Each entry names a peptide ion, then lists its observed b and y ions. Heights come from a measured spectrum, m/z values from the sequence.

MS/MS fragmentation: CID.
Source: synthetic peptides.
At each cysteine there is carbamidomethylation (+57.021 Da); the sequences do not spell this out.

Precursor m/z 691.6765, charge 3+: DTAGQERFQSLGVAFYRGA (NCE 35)
217.082 12 b2
288.119 9 b3
303.178 45 y3
307.158 9 y5^2
342.677 44 y6^2
345.140 8 b4
392.211 19 y7^2
420.722 25 y8^2
453.209 47 b8^2
466.241 321 y4
473.199 31 b5
477.264 39 y9^2
517.239 90 b9^2
520.780 42 y10^2
584.809 33 y11^2
602.242 208 b6
613.309 765 y5
617.297 517 b11^2
645.807 507 b12^2
658.343 74 y12^2
684.346 546 y6
695.341 46 b13^2
730.860 999 b14^2
736.394 52 y13^2
758.343 81 b7
783.415 167 y7
800.915 69 y14^2
804.394 381 b15^2
840.436 424 y8
885.926 104 b16^2
893.455 60 y16^2
905.411 86 b8
928.974 96 y17^2
953.520 39 y9
963.977 450 b17^2
979.498 18 y18^2
992.487 61 b18^2
1033.470 51 b9
1040.552 44 y10
1120.502 25 b10
1168.611 18 y11
1233.586 16 b11
1290.607 21 b12
1389.676 1 b13

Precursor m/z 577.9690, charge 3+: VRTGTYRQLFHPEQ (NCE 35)
256.177 2 b2
258.150 15 b5^2
276.119 4 y2
329.153 1 y5^2
357.224 3 b3
373.172 162 y3
385.695 1 y6^2
414.246 1 b4
417.733 10 b7^2
481.762 6 b8^2
510.231 9 y4
527.775 1 y8^2
538.304 15 b9^2
611.838 71 b10^2
657.299 10 y5
678.357 2 b6
680.368 999 b11^2
688.341 2 y11^2
728.894 16 b12^2
738.865 14 y12^2
770.383 4 y6
793.415 175 b13^2
834.458 1 b7
898.442 1 y7
1075.601 1 b9
1222.669 2 b10

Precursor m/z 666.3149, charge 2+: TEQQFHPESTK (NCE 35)
231.098 42 b2
248.160 28 y2
281.148 4 y5^2
335.193 120 y3
359.156 63 b3
386.175 13 b6^2
464.235 45 y4
487.215 59 b4
487.241 59 y8^2
499.222 8 b8^2
542.738 632 b9^2
551.270 175 y9^2
561.288 999 y5
593.262 8 b10^2
615.791 46 y10^2
634.283 246 b5
698.347 350 y6
771.342 613 b6
845.415 246 y7
868.395 21 b7
973.474 208 y8
997.437 120 b8
1084.469 87 b9
1101.532 99 y9
1185.517 43 b10

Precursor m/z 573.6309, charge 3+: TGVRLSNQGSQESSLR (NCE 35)
175.119 65 y1
188.121 2 y3^2
231.637 6 y4^2
258.145 65 b3
264.169 4 b5^2
288.203 88 y2
296.158 6 y5^2
307.685 12 b6^2
360.188 187 y6^2
364.706 67 b7^2
375.235 302 y3
403.704 239 y7^2
414.246 158 b4
428.735 489 b8^2
432.215 144 y8^2
457.246 371 b9^2
462.267 958 y4
496.244 287 y9^2
500.762 539 b10^2
527.330 141 b5
553.265 233 y10^2
564.791 887 b11^2
591.310 999 y5
596.781 71 y11^2
614.362 184 b6
629.313 965 b12^2
653.323 78 y12^2
672.829 254 b13^2
716.345 60 b14^2
719.368 719 y6
728.405 290 b7
731.374 243 y13^2
772.887 158 b15^2
780.908 164 y14^2
806.400 428 y7
809.419 57 y15^2
856.464 262 b8
863.422 618 y8
913.485 146 b9
991.480 28 y9
1000.517 167 b10
1128.576 8 b11
1305.639 3 y12

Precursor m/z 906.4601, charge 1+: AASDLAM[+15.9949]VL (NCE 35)
345.140 18 b4
378.206 42 y3
449.243 58 y4
458.225 25 b5
529.262 52 b6
562.327 31 y5
676.297 332 b7
677.354 44 y6
764.386 58 y7
775.365 999 b8
835.423 3 y8

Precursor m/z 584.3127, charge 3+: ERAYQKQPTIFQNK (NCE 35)
179.098 1 b3^2
195.111 14 y3^2
260.629 2 b4^2
261.156 26 y2
268.645 6 y4^2
286.151 15 b2
324.659 2 b5^2
325.187 4 y5^2
357.188 8 b3
375.711 5 y6^2
388.706 57 b6^2
389.214 27 y3
488.267 23 y8^2
501.262 46 b8^2
520.251 53 b4
536.283 197 y4
551.786 24 b9^2
552.314 29 y9^2
608.328 31 b10^2
616.343 7 y10^2
648.310 206 b5
649.367 172 y5
681.862 19 b11^2
697.875 13 y11^2
733.394 30 y12^2
745.891 45 b12^2
750.414 91 y6
776.405 625 b6
802.913 95 b13^2
811.444 31 y13^2
847.467 999 y7
904.464 196 b7
975.526 27 y8
1001.516 1 b8
1102.564 1 b9
1103.621 5 y9
1215.648 2 b10
1231.679 1 y10
1362.716 1 b11

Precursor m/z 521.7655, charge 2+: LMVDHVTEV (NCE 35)
245.132 291 b2
247.129 94 y2
344.200 32 b3
348.177 93 y3
348.181 93 b6^2
350.169 1 y6^2
398.705 40 b7^2
399.703 17 y7^2
447.245 52 y4
459.227 25 b4
463.226 797 b8^2
465.223 23 y8^2
584.304 44 y5
596.286 47 b5
695.354 225 b6
699.331 140 y6
796.402 554 b7
798.399 999 y7
925.445 685 b8
929.440 68 y8

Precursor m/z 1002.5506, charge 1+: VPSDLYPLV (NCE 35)
328.223 39 y3
399.187 37 b4
491.286 144 y4
512.271 74 b5
604.370 7 y5
675.335 999 b6
719.397 2 y6
772.388 33 b7
806.429 2 y7
885.472 214 b8
903.482 34 y8

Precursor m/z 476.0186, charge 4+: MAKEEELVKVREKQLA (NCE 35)
166.094 1 b3^2
203.085 22 b2
203.139 22 y2
230.150 1 y4^2
294.671 1 y5^2
295.136 3 b5^2
324.538 3 y8^3
331.180 7 b3
331.198 7 y3
353.523 2 b9^3
357.561 26 y9^3
359.657 10 b6^2
386.546 3 b10^3
395.256 120 y10^3
416.199 14 b7^2
422.256 30 y7^2
438.270 100 y11^3
438.580 100 b11^3
459.293 7 y4
460.222 41 b4
465.734 4 b8^2
481.284 6 y12^3
481.594 6 b12^3
486.303 79 y8^2
524.292 53 b13^3
524.298 53 y13^3
529.781 7 b9^2
535.838 164 y9^2
579.315 16 b10^2
588.335 13 y5
589.265 34 b5
590.676 999 y15^3
592.380 71 y10^2
604.673 142 b15^3
656.901 25 y11^2
657.366 21 b11^2
718.308 42 b6
721.422 34 y12^2
721.887 34 b12^2
744.436 5 y6
785.935 137 b13^2
785.944 137 y13^2
831.392 13 b7
843.505 7 y7
849.964 5 b14^2
849.991 5 y14^2
885.510 1 y15^2
906.506 1 b15^2
930.460 3 b8
971.600 3 y8
1058.555 1 b9
1070.668 1 y9
1157.623 1 b10
1183.752 1 y10

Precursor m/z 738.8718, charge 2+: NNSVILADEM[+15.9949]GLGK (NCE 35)
229.093 62 b2
316.125 83 b3
317.218 52 y3
374.240 110 y4
383.176 11 y7^2
415.194 165 b4
418.695 16 y8^2
475.237 28 y9^2
521.275 74 y5
528.278 178 b5
581.313 41 y11^2
641.362 178 b6
650.318 151 y6
681.850 88 y13^2
712.399 224 b7
765.345 527 y7
827.426 104 b8
836.382 726 y8
949.466 741 y9
956.468 41 b9
1062.550 999 y10
1103.504 306 b10
1160.525 46 b11
1161.618 160 y11
1248.650 98 y12
1273.609 420 b12
1330.631 110 b13
1362.693 7 y13

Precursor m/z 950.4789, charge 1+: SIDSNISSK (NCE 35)
316.150 54 b3
321.177 219 y3
403.182 37 b4
434.261 207 y4
517.225 158 b5
548.304 125 y5
630.309 345 b6
635.336 999 y6
717.341 97 b7
750.363 415 y7
804.373 62 b8
863.447 17 y8

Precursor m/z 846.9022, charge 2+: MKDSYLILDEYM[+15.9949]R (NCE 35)
260.143 57 b2
322.154 25 y2
369.678 2 b6^2
375.170 154 b3
426.220 5 b7^2
462.202 51 b4
478.231 13 y7^2
485.218 151 y3
534.773 5 y8^2
540.276 3 b9^2
614.260 739 y4
616.305 10 y9^2
625.265 235 b5
659.821 8 y10^2
686.329 5 b11^2
717.334 20 y11^2
729.287 789 y5
738.349 521 b6
759.846 8 b12^2
781.382 191 y12^2
842.371 1 y6
851.433 233 b7
955.455 999 y7
964.517 585 b8
1068.539 790 y8
1079.544 434 b9
1208.587 138 b10
1231.603 205 y9
1318.635 279 y10
1371.650 53 b11
1433.662 432 y11
1518.685 59 b12
1561.757 12 y12

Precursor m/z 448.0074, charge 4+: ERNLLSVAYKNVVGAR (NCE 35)
143.579 3 b2^2
152.092 3 y3^2
175.119 29 y1
200.601 4 b3^2
201.627 24 y4^2
246.156 10 y2
248.489 1 y7^3
251.161 7 y5^2
257.143 17 b4^2
286.151 17 b2
303.178 565 y3
308.182 3 y6^2
326.522 18 y9^3
359.545 99 y10^3
372.230 19 y7^2
392.224 5 b10^3
400.194 19 b3
402.246 112 y4
426.251 34 y12^3
430.238 29 b11^3
442.253 1 b8^2
463.945 355 y13^3
501.960 251 y14^3
513.278 319 b4
523.785 14 b9^2
538.814 128 y10^2
538.970 128 b15^3
582.330 999 y11^2
587.833 18 b10^2
615.357 32 y6
626.362 148 b5
638.872 8 y12^2
644.854 118 b11^2
694.388 478 b12^2
713.394 33 b6
743.452 1 y7
743.922 13 b13^2
752.436 10 y14^2
772.433 1 b14^2
812.462 11 b7
830.486 1 y15^2
883.500 2 b8
906.516 1 y8
1046.563 1 b9
1174.658 1 b10